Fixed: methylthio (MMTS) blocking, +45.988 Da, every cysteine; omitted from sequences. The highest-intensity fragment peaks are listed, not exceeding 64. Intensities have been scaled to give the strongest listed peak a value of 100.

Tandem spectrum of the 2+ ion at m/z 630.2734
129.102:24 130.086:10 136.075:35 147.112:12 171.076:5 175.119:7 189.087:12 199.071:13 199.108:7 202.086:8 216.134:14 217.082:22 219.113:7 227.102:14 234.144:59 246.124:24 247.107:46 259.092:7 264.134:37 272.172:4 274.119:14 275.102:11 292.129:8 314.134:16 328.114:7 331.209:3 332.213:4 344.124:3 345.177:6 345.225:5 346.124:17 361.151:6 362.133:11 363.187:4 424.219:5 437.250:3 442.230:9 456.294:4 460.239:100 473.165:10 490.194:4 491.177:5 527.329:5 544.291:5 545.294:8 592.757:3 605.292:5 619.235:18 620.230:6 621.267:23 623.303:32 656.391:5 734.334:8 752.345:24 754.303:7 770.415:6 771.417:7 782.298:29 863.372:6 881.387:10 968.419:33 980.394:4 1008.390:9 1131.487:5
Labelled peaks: 147.112 is y1+, 234.144 is y2+, 363.187 is y3+, 460.239 is y4+, 623.303 is y5+, 752.345 is y6+, 881.387 is y7+, 968.419 is y8+, 1131.487 is y9+, 292.129 is b2+, 129.102 is y1-H2O+, 130.086 is y1-NH3+, 216.134 is y2-H2O+, 345.177 is y3-H2O+, 442.230 is y4-H2O+, 605.292 is y5-H2O+, 734.334 is y6-H2O+, 863.372 is y7-H2O+, 274.119 is b2-H2O+, 275.102 is b2-NH3+, 361.151 is b3-H2O+, 362.133 is b3-NH3+, 490.194 is b4-H2O+, 491.177 is b4-NH3+, 619.235 is b5-H2O+, 782.298 is b6-H2O+, 1008.390 is b8-H2O+, 264.134 is a2+, 621.267 is prec-H2O++, 189.087 is internal SE-CO, 199.071 is internal SE-H2O, 199.108 is internal PE-CO, 217.082 is internal SE, 227.102 is internal PE, 259.092 is internal EE, 314.134 is internal PES, 328.114 is internal SEE-H2O, 346.124 is internal SEE, 136.075 is imm Y
Putative peptide: QYSEEYPESK [0.99]
Molecular formula: C55H78N12O22 | Calculated monoisotopic mass: 1258.5354 Da | Share of listed intensity explained: 78% | Source protein: non-specific serine/threonine protein kinase (AXG93_4170s1090, A0A176VL24) | Protein positions: 696-705 | Protein's organism: Marchantia polymorpha | Residues the ladder does not order: none

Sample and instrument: Species sampled: Marchantia polymorpha. The enzyme used for digestion was trypsin. MS instrument: Orbitrap Exploris 480 | fragmentation: HCD.